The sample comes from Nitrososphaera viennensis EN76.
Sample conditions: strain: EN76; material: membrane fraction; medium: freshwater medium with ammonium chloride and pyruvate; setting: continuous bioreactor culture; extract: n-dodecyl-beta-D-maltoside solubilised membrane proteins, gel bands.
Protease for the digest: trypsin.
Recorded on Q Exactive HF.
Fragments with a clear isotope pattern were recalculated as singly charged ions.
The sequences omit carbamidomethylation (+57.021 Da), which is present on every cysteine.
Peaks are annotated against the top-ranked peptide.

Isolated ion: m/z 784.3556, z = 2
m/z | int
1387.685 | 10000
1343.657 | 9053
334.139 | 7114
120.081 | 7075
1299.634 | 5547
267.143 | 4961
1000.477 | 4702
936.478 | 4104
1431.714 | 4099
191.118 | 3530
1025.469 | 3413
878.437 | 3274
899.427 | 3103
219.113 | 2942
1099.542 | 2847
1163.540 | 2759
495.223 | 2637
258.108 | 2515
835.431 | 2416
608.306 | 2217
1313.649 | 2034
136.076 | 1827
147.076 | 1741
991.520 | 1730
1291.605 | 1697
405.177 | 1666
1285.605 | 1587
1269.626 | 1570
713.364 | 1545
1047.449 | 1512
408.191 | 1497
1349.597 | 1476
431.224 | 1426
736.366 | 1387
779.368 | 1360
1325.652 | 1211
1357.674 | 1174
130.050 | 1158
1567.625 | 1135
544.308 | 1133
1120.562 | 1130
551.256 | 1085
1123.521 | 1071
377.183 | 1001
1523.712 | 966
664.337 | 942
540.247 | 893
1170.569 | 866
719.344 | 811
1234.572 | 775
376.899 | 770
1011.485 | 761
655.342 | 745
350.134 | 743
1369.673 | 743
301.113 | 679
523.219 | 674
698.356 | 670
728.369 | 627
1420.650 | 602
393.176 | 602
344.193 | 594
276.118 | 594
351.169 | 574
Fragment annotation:
120.081: imm F
136.076: imm Y
191.118: a2
219.113: b2
258.108: ADA internal
334.139: b3
344.193: y4-CH4SO
350.134: DAY internal
351.169: y3
377.183: a4
393.176: TYQ internal
405.177: b4
408.191: y4
431.224: y5-CH4SO
495.223: y5
544.308: y6-CH4SO
608.306: y6
719.344: y7-NH3
736.366: y7
835.431: y8-CH4SO
899.427: y8
936.478: y9-CH4SO
1000.477: y9
1099.542: y10-CH4SO
1163.540: y10
1234.572: y11
1285.605: y12-CH4SO
1349.597: y12
1420.650: y13
Candidate: FADAYTYQLSGGM[+15.9949]K [confident, 99%]
Formula: C70H102N16O23S
Precursor mass error: -3.7 ppm
Intensity explained: 48%
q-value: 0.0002
Observed mass: 1566.697 Da